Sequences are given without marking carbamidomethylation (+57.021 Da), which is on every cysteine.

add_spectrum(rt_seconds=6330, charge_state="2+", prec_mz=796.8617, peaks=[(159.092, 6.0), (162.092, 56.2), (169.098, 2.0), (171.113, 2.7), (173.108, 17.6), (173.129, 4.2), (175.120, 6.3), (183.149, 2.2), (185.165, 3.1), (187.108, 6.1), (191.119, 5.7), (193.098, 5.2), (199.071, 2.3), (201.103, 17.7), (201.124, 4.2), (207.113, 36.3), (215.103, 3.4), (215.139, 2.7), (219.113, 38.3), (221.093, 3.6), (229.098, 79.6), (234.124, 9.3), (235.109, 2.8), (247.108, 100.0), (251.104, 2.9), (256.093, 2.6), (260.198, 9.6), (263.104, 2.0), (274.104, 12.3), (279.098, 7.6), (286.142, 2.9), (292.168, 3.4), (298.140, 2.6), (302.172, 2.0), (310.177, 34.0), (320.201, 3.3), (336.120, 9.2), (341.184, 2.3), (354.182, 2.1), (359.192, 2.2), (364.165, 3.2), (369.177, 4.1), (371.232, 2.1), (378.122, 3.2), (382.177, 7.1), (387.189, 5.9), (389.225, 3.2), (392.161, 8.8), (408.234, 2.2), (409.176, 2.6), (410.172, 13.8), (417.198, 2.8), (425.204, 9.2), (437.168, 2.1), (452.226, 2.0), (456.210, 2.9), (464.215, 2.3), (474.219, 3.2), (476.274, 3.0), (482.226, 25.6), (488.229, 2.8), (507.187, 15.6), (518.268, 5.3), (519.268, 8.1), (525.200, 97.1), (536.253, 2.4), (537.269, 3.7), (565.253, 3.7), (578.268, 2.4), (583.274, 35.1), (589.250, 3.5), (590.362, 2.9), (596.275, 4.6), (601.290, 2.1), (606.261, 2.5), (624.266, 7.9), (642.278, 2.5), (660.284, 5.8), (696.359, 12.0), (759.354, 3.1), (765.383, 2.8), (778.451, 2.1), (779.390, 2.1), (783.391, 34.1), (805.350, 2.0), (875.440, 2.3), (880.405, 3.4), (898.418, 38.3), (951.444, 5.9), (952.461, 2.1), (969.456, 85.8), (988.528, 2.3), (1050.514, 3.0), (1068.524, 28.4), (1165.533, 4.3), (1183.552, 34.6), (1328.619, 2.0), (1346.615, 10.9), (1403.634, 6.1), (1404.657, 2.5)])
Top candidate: [Acetyl]-FGYDVADSLTGDYK (strong)
PTMs: acetylation on the N-terminus
Calculated mass: 1591.7042 Da
Mass error: +2.9 ppm
Neutral mass: 1591.709 Da
Ions assigned:
m/z 162.092: a1
m/z 171.113: int. VA
m/z 173.129: int. SL-CO
m/z 187.108: int. DV-CO
m/z 193.098: int. GY-CO
m/z 201.124: int. SL
m/z 215.103: int. DV
m/z 215.139: int. LT
m/z 219.113: a2
m/z 221.093: int. GY
m/z 229.098: b2-H2O
m/z 247.108: b2
m/z 251.104: int. YD-CO
m/z 256.093: int. ADS-H2O
m/z 274.104: int. ADS
m/z 279.098: int. YD
m/z 286.142: int. DVA
m/z 292.168: y2-H2O
m/z 302.172: int. SLT
m/z 310.177: y2
m/z 336.120: int. GYD
m/z 359.192: int. SLTG
m/z 382.177: a3
m/z 387.189: int. ADSL
m/z 392.161: b3-H2O
m/z 410.172: b3
m/z 417.198: int. DSLT
m/z 425.204: y3
m/z 437.168: int. TGDY
m/z 464.215: y4-H2O
m/z 482.226: y4
m/z 507.187: b4-H2O
m/z 525.200: b4
m/z 583.274: y5
m/z 596.275: a5
m/z 606.261: b5-H2O
m/z 624.266: b5
m/z 696.359: y6
m/z 765.383: y7-H2O
m/z 783.391: y7
m/z 880.405: y8-H2O
m/z 898.418: y8
m/z 951.444: y9-H2O
m/z 969.456: y9
m/z 1050.514: y10-H2O
m/z 1068.524: y10
m/z 1165.533: y11-H2O
m/z 1183.552: y11
m/z 1346.615: y12
m/z 1403.634: y13

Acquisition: The sample was sourced from Bombyx mori. The sample: material: whole animal; time: pupa, day 3 post-pupation; stage: pupa. The proteins were cleaved with trypsin. The fragmentation method was HCD, and the measurements were made on Orbitrap Exploris 480.